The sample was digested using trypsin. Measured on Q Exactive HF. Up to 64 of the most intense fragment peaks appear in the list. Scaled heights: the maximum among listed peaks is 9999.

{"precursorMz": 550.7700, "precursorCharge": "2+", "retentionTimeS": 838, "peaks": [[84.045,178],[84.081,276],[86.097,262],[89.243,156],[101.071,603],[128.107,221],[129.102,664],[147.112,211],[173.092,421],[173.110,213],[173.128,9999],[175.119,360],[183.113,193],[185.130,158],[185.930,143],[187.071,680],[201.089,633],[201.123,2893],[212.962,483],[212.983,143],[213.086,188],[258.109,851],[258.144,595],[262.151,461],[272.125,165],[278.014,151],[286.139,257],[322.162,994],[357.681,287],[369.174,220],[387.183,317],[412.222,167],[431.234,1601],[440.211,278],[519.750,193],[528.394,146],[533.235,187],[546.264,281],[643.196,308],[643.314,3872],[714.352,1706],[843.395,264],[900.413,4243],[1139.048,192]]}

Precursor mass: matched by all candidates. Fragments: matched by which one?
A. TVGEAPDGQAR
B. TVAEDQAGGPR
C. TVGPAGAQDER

A (TVGEAPDGQAR). Matches among the b and y ions: 12 for A, 3 for B and 5 for C.

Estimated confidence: almost certain, 99%
Fragment annotation: 173.128 (a2), 900.413 (y9), 643.314 (y6), 201.123 (b2), 714.352 (y7), 431.234 (y4), 322.162 (y6 2+), 258.109 (int GEA), 187.071 (int GE), 101.071 (immonium Q), 258.144 (b3), 175.119 (y1), 387.183 (b4), 357.681 (y7 2+), 546.264 (y5), 440.211 (b5-H2O), 843.395 (y8), 286.139 (int VGE), 369.174 (b4-H2O), 183.113 (b2-H2O), 213.086 (int PD), 84.045 (immonium E-H2O)